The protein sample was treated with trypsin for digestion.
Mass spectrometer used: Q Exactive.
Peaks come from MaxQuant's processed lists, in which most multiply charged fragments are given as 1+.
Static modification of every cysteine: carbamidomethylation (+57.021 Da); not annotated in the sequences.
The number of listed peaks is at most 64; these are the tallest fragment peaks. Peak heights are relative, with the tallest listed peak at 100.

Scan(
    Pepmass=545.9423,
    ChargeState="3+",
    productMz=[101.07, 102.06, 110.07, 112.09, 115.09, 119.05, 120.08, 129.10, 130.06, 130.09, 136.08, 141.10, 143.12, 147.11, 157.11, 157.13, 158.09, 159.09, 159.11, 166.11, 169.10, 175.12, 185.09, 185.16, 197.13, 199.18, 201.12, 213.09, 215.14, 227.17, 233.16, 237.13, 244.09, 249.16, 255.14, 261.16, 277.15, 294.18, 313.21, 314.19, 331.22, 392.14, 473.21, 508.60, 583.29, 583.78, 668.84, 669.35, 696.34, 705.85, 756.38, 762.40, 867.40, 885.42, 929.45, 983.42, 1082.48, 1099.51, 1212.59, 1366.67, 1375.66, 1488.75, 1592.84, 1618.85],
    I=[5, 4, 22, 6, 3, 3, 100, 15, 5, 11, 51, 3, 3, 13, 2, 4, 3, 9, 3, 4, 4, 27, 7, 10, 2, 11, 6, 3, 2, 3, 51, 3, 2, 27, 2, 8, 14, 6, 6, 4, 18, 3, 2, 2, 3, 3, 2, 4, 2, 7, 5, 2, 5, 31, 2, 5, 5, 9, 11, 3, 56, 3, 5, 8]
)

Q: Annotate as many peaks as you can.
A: y1 = 175.12, y2 = 331.22, y2^2+ = 166.11, y5 = 756.38, y6 = 885.42, y8 = 1099.51, y9 = 1212.59, y10 = 1375.66, y11 = 1488.75, b2 = 261.16, y1-18 = 157.11, y1-17 = 158.09, y2-18 = 313.21, y2-17 = 314.19, y6-18 = 867.40, y7-17 = 983.42, y8-17 = 1082.48, a2 = 233.16, IY-28 internal = 249.16, IY internal = 277.15, DEF internal = 392.14, imm E = 102.06, imm R-17 = 112.09, imm F = 120.08, imm Y = 136.08

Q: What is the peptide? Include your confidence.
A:
  FIYLVDEFYDRR, probability 99%

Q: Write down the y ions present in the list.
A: y1, y2, y5, y6, y8, y9, y10 and y11.

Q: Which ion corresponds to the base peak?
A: It is imm F at m/z 120.08: the immonium ion of phenylalanine.